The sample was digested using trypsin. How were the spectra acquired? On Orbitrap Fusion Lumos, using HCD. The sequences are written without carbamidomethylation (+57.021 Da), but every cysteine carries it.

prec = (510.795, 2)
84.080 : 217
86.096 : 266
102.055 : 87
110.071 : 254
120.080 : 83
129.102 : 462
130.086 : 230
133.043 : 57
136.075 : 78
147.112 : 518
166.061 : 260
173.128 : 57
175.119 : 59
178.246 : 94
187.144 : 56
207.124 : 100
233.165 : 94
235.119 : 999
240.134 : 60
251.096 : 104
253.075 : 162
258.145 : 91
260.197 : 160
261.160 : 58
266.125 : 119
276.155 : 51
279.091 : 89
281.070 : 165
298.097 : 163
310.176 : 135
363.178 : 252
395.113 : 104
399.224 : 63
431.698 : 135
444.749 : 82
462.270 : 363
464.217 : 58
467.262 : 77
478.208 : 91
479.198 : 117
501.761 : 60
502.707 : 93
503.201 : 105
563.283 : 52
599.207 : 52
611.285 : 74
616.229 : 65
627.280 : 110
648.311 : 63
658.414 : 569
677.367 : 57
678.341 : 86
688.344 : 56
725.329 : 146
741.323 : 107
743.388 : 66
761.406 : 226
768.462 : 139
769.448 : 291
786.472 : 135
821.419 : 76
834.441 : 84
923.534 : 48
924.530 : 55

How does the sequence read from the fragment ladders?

Precursor: m/z 510.795; charge: 2+; neutral mass: 1019.575 Da.

From a start of water plus a proton (19.018), the y ions read from the C-terminal end:
y1 147.112: +128.094 = K
y2 260.197: +113.085 = L/I
y(n) 658.414: +398.217 = a gap that this step does not resolve
y(n) 786.472: +128.058 = Q
y(n) 923.534: +137.062 = H
Gap between the last y ion and the whole peptide (MH+): 97.05 = P

Starting from a proton (1.007), the b series reads from the N-terminus:
b2 235.119: +234.112 = tentatively A + Y, or F + S, or H + P, order unknown
b3 363.178: +128.059 = Q
b(n) 648.311: +285.133 = tentatively E + R, or V + W, order unknown
What remains between the final b ion and the whole peptide (MH+, less water)? 354.26 = a gap that this step does not resolve

From b 648.311, y 260.197 and the neutral mass: 113.08 = L/I

So far the sequence reads PHQ<285.133>LLK, with masses in place of the unread parts. Read L as L or I.

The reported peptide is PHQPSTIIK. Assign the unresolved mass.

PST accounts for the 285.133 gap (calc. 285.132).
Peptide mass: 1019.576 Da (calculated).

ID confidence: 99%
Identified fragments: imm(K-NH3) 84.080; imm(L/I) 86.096; imm(H) 110.071; y1-H2O 129.102; y1-NH3 130.086; y1 147.112; a2 207.124; b2 235.119; y2 260.197; internal HQ 266.125; b3 363.178; internal PSTI 399.224; y8++ 462.270; b6 648.311; y6 658.414; b7-H2O 743.388; y7-H2O 768.462; y7-NH3 769.448; y7 786.472; y8 923.534; y8 M+1 924.530